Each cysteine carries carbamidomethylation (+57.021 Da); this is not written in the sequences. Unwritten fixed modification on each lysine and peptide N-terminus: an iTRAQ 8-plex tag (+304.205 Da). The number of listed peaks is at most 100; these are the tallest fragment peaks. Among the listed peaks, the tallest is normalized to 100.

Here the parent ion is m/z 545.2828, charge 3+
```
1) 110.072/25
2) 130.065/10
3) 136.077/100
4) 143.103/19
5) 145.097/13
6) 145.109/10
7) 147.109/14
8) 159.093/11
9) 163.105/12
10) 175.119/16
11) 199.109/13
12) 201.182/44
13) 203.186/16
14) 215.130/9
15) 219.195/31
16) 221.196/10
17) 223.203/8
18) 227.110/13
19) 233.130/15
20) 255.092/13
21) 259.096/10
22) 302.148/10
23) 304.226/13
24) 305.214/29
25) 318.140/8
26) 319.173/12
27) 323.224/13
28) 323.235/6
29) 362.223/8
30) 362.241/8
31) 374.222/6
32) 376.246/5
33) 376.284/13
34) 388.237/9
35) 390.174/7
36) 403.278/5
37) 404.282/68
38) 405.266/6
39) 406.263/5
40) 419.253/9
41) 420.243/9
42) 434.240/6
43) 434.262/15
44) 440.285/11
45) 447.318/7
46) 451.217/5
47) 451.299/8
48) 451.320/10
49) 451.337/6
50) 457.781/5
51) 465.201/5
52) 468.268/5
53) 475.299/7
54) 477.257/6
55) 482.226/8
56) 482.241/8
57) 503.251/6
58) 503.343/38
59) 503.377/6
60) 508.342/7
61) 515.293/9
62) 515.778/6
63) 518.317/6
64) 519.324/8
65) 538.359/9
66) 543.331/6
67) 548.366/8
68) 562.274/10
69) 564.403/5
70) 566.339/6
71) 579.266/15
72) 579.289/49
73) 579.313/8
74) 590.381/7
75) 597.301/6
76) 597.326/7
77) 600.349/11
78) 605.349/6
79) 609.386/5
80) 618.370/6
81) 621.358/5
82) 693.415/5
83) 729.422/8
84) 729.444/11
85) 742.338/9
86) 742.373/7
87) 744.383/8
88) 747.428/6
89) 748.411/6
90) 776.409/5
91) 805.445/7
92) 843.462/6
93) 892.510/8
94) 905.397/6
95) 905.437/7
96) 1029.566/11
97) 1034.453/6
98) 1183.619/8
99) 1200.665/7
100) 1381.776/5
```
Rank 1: VVPEYYPYGSR [very high]
PTMs: only the fixed ones
Precursor mass error: -11.5 ppm
Share of listed intensity explained: 32%
Source protein: Glucose-6-phosphate 1-dehydrogenase (Ahy_A04g017237, A0A445DAE4)
Location: 568-578
Observed mass: 1632.827 Da
Annotation:
* 136.077 = Y immonium
* 175.119 = y1+
* 302.148 = y3-NH3+
* 305.214 = intact tag
* 319.173 = y3+
* 376.284 = a1+
* 404.282 = b1+
* 482.241 = y4+
* 503.343 = b2+
* 579.289 = y5+
* 729.444 = b4+
* 892.510 = b5+
* 1034.453 = y8+

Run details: Source organism: Arachis hypogaea. Conditions of this sample: run type: fraction series; material: shell; extract: high-pH reversed-phase peptide fraction; itraq channels: mixed treatment conditions. Protease for the digest: trypsin. Instrument: TripleTOF 5600.